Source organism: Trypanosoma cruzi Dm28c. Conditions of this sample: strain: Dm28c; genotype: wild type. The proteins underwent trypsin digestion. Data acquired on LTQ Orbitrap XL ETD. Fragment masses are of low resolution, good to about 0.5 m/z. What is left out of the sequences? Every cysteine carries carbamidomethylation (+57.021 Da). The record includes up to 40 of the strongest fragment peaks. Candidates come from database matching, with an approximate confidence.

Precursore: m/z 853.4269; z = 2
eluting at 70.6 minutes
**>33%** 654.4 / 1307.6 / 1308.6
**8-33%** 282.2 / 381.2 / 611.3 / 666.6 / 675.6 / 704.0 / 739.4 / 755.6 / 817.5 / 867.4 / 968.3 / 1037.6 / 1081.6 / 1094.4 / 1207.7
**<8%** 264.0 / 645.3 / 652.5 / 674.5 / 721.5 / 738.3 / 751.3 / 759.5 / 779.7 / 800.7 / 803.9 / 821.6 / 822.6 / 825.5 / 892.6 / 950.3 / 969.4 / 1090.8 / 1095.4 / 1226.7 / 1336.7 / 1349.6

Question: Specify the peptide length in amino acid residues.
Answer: The peptide has 15 residues.

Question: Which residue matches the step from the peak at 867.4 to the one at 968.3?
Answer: With a residue mass of 101.0, threonine (T) matches the gap of 100.9.

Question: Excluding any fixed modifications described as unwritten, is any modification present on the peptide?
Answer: Yes. The peptide carries the following: acetylation on the N-terminus.

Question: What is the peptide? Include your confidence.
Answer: [+42.0106]-GLSVPELTQQMFDAK (confidence 85%) or something else (confidence 15%)

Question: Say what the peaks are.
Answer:
611.3  y5
739.4  y6
867.4  y7
968.3  y8
1081.6  y9
1307.6  y11
654.4  y11²⁺
704.0  y12²⁺
803.9  y14²⁺
1226.7  b11
645.3  y11-H2O²⁺
282.2  b3-H2O
381.2  b4-H2O
821.6  b8-H2O
969.4  y8+i
1308.6  y11+i

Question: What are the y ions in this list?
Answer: y5, y6, y7, y8, y9, y11, y12 and y14.

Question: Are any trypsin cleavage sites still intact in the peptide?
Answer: No site was missed.

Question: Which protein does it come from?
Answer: Tubulin beta chain (C3747_133g40, Q8STF3), residues 283 to 297; the same sequence is also encoded elsewhere (other genes: 8).

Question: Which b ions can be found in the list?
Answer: b11.